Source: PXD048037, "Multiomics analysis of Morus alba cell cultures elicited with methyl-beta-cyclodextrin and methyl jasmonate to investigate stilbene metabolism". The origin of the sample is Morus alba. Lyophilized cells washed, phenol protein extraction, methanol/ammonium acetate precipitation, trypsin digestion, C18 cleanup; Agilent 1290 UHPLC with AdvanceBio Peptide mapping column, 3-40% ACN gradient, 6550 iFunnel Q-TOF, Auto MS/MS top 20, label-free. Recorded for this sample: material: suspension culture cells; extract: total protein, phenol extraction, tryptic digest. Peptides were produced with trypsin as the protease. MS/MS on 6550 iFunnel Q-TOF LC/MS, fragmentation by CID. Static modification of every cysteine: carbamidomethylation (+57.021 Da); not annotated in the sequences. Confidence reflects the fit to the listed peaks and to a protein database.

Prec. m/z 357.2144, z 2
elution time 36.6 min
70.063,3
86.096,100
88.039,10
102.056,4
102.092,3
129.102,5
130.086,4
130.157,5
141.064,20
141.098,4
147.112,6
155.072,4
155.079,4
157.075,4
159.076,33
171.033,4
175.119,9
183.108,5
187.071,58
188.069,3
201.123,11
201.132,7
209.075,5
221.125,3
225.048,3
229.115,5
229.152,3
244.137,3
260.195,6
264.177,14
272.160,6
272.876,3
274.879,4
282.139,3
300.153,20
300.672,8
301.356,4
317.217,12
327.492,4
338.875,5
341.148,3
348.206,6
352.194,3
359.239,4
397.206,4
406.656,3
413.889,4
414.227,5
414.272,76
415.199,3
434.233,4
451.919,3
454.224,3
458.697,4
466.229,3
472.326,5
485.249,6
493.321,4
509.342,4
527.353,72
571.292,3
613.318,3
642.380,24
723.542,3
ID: ADLPGLK
Posterior probability: 99%
Mods: none; Chemical formula: C32H56N8O10; Error: +3.2 ppm; Cleavages seen: 6 of 6; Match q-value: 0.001
Annotation:
86.096,Imm-L/I
414.272,y4
527.353,y5
187.071,b2
159.076,a2
642.380,y6
300.153,b3
264.177,y5^2
317.217,y3
88.039,Imm-D
147.112,y1
348.206,prec-H2O^2
260.195,y2
272.160,a3
129.102,y1-H2O
397.206,b4
130.086,y1-NH3
155.079,internal PG
282.139,b3-H2O
454.224,b5
70.063,Imm-P